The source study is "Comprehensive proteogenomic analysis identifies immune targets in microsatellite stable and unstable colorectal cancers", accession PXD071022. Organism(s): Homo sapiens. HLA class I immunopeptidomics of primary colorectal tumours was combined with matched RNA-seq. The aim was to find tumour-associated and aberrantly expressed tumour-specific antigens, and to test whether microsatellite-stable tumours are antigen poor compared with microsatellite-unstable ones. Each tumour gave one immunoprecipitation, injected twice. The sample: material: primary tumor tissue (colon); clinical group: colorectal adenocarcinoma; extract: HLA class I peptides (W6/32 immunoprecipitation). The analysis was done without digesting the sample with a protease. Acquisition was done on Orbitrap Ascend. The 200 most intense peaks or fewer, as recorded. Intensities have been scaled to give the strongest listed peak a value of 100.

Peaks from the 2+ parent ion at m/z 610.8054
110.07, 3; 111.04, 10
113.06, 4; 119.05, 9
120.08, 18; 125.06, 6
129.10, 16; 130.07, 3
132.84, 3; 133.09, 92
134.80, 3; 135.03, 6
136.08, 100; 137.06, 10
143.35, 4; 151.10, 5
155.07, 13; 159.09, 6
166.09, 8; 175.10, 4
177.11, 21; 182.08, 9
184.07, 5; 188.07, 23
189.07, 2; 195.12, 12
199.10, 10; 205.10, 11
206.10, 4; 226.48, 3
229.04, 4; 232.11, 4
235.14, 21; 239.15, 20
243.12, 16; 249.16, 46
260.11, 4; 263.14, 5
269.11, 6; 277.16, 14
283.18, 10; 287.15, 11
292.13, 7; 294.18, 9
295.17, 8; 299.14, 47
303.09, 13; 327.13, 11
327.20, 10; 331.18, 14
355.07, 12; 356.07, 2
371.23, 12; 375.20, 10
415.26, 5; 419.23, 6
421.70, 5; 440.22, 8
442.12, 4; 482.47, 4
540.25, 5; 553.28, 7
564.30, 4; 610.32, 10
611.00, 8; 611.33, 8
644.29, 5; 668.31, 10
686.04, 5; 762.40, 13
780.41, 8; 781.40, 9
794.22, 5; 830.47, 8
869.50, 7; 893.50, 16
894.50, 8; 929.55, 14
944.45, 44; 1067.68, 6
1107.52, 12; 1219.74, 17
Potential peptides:
#1 IYYIDMQKF - very strong, 99%
Formula: C59H85N11O15S
Theoretical neutral mass: 1219.5947 Da
Matched intensity: 28%
Bond coverage: 7 of 8
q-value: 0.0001
Protein: BTB/POZ domain-containing protein KCTD3 (KCTD3, Q9Y597)
Precursor neutral mass: 1219.596 Da
Matched peaks:
- 120.08: imm. F
- 136.08: imm. Y
- 166.09: y1
- 249.16: a2
- 277.16: b2
- 294.18: y2
- 440.22: b3
- 553.28: y4
- 668.31: y5
- 781.40: y6
- 944.45: y7
- 1107.52: y8